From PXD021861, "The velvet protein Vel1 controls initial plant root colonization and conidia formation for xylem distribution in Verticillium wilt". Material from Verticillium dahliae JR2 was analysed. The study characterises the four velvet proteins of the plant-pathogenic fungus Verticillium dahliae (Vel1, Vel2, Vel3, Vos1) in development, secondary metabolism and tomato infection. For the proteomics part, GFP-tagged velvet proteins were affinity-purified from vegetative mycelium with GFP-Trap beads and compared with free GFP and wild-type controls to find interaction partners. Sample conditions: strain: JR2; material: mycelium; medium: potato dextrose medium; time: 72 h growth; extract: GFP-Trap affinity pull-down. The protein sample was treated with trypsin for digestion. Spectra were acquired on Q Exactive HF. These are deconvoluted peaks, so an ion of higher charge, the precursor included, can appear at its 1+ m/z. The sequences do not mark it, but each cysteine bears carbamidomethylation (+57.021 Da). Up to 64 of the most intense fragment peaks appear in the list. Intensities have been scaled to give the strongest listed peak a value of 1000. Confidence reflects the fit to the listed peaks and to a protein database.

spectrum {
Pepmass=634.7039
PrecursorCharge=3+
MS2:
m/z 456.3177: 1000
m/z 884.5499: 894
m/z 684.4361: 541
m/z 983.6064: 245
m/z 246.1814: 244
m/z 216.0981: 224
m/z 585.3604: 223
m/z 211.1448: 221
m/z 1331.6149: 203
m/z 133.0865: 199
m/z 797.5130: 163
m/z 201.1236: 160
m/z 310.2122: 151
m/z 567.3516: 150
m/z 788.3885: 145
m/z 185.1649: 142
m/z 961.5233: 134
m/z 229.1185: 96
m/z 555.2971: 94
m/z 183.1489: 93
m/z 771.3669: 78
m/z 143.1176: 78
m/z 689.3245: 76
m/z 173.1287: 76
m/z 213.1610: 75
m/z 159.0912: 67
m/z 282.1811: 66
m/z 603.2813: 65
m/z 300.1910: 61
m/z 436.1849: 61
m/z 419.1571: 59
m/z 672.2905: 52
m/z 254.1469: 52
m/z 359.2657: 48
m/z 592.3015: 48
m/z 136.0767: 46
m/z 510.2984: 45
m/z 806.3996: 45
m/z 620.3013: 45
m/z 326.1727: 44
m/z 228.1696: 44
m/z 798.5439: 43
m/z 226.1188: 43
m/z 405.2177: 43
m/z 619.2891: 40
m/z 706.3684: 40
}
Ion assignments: 246.1814 [y2+], 359.2657 [y3+], 456.3177 [y4+], 585.3604 [y5+], 684.4361 [y6+], 797.5130 [y7+], 884.5499 [y8+], 983.6064 [y9+], 216.0981 [b2+], 436.1849 [b4+], 620.3013 [b6+], 806.3996 [b8+], 228.1696 [y2-H2O+], 567.3516 [y5-H2O+], 419.1571 [b4-NH3+], 603.2813 [b6-NH3+], 689.3245 [b7-H2O+], 788.3885 [b8-H2O+], 173.1287 [internal SL-CO], 183.1489 [internal PI-CO], 185.1649 [internal VI-CO], 201.1236 [internal SL], 211.1448 [internal PI], 213.1610 [internal VI], 229.1185 [internal VE], 282.1811 [internal SVI-H2O], 300.1910 [internal SVI], 310.2122 [internal PIV], 326.1727 [internal VEP], 136.0767 [Y immonium]
Best hit: TNYGIASVIVSLVEPIVK - almost certain, 99%
PTMs: none
Monoisotopic mass: 1901.0874 Da
Precursor mass error: +1.3 ppm
Bond coverage: 12 of 17
Order not fixed by the main ion series: T1-N2, Y3-G4, I5-A6, S7-V8, V17-K18